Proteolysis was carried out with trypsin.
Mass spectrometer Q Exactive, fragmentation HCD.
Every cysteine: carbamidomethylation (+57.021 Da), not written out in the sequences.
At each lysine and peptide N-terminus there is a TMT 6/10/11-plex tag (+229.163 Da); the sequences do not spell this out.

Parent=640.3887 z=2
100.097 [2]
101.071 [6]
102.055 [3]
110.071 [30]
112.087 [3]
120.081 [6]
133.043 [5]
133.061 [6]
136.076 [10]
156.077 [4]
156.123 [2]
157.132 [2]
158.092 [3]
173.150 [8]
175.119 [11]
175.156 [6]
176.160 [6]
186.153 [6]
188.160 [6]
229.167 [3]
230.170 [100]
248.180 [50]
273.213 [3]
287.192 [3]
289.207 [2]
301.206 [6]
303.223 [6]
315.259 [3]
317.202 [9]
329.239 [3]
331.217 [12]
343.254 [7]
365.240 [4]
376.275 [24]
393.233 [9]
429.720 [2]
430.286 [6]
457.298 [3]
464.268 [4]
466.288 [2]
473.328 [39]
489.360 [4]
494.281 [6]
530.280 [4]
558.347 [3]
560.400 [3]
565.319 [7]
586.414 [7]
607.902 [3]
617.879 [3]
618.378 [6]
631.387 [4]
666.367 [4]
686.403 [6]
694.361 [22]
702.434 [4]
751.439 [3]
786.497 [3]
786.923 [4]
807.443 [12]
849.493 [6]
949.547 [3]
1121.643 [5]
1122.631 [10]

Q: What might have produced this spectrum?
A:
  TYAELPK (firm)

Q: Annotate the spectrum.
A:
230.170 → intact tag
473.328 → y2
376.275 → y1
694.361 → b4
807.443 → b5
331.217 → b1
136.076 → Imm-Y
565.319 → b3
586.414 → y3
494.281 → b2
303.223 → a1
666.367 → a4
631.387 → precursor-18(2+)
949.547 → y6
786.497 → y5
102.055 → Imm-E
466.288 → a2

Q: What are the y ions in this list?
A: y1, y2, y3, y5 and y6.

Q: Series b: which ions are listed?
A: b1, b2, b3, b4 and b5.

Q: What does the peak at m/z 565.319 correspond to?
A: That's b3 at m/z 565.319, in other words the first 3 residues (TYA), charge 1+.